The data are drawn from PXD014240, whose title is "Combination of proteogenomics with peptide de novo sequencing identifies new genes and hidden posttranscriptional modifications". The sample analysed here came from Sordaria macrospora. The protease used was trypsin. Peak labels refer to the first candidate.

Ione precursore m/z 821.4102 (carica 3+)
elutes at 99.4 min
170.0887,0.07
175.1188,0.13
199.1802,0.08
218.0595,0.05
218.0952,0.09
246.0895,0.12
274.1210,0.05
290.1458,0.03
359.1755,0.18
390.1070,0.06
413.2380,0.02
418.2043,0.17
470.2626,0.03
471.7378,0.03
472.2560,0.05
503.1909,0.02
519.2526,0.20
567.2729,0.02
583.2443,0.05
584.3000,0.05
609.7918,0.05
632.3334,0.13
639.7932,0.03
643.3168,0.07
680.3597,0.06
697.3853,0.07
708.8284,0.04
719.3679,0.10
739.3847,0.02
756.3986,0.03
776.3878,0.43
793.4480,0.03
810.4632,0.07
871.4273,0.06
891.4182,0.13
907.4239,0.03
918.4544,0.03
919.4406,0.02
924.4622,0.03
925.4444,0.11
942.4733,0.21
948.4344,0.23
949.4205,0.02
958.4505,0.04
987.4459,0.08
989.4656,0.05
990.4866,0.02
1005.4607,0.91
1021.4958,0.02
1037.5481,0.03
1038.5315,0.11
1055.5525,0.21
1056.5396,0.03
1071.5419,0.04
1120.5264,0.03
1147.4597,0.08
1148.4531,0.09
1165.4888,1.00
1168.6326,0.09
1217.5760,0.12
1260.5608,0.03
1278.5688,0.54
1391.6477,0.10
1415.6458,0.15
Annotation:
175.1188: y1
290.1458: y2
418.2043: y4
519.2526: y5
632.3334: y6
719.3679: y7
776.3878: y8
891.4182: y9
948.4344: y10
1005.4607: y11
1165.4888: y12
583.2443: y12 2+
1278.5688: y13
639.7932: y13 2+
1391.6477: y14
958.4505: b9
1071.5419: b10
987.4459: y11-H2O
1147.4597: y12-H2O
1148.4531: y12-NH3
1260.5608: y13-H2O
218.0595: int C[+57.0215]G
274.1210: int IC[+57.0215]
390.1070: int C[+57.0215]GGD
413.2380: int IDAL
Hits:
1) NM[+15.9949]ILNGIDALIIC[+57.0215]GGDGSLTGADR (very likely, 90%)
Chemical formula: C101H172N30O37S2
Monoisotopic mass: 2461.1941 Da
Mass error: +5.9 ppm
Explained intensity: 65%
Cleavages seen: 14 of 23
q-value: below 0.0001
Organism: Sordaria macrospora
Residues the ladder does not order: N1-A9, G21-A22